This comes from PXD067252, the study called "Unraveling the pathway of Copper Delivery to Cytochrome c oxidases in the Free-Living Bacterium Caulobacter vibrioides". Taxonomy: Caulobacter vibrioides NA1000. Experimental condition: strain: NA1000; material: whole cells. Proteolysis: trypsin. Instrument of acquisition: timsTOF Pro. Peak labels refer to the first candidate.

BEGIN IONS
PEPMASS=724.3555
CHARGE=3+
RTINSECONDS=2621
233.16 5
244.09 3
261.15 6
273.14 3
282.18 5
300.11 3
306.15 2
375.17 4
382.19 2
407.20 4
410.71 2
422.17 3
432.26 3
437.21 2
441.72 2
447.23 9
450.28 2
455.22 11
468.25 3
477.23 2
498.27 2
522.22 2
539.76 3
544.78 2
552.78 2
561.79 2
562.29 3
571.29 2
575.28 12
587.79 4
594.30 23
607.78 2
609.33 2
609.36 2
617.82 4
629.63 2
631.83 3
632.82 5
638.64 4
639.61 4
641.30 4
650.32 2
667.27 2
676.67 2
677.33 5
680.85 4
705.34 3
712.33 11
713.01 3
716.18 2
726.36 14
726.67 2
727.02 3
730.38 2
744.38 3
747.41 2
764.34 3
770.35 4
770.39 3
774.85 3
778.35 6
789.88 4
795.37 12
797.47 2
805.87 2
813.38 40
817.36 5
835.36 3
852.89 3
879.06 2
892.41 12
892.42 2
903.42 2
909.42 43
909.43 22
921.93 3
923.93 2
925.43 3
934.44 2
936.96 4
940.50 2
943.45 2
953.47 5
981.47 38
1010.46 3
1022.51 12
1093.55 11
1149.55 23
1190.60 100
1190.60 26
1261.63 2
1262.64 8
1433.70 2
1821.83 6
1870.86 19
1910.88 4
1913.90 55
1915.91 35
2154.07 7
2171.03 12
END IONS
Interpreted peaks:
* 261.15 = y2
* 282.18 = PAI internal
* 407.20 = b7^2
* 447.23 = y3
* 455.22 = y6^2
* 539.76 = b10^2
* 575.28 = b11^2
* 594.30 = y4
* 631.83 = b12^2
* 641.30 = b5
* 705.34 = y5-H2O
* 712.33 = b6
* 730.38 = y12^2
* 795.37 = b7-H2O
* 813.38 = b7
* 892.41 = y6-NH3
* 892.42 = b8-H2O
* 909.43 = y6
* 953.47 = a9
* 981.47 = b9
* 1022.51 = y7
* 1093.55 = y8
* 1149.55 = b11
* 1190.60 = y9
* 1261.63 = y10
* 1262.64 = b12
* 1910.88 = b16
Best hit: KYEYGATPAPAIWEFWNK - 85% / KYEFGSTPAPAIWEFWNK - 10%
Another sequence also explains some of the peaks.
Chemical formula: C106H143N23O27
Intensity explained: 49%
Backbone bonds with an ion: 11 of 17
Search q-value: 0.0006
Observed mass: 2170.045 Da
Residues the ladder does not order: K1-G5, W13-E14, N17-K18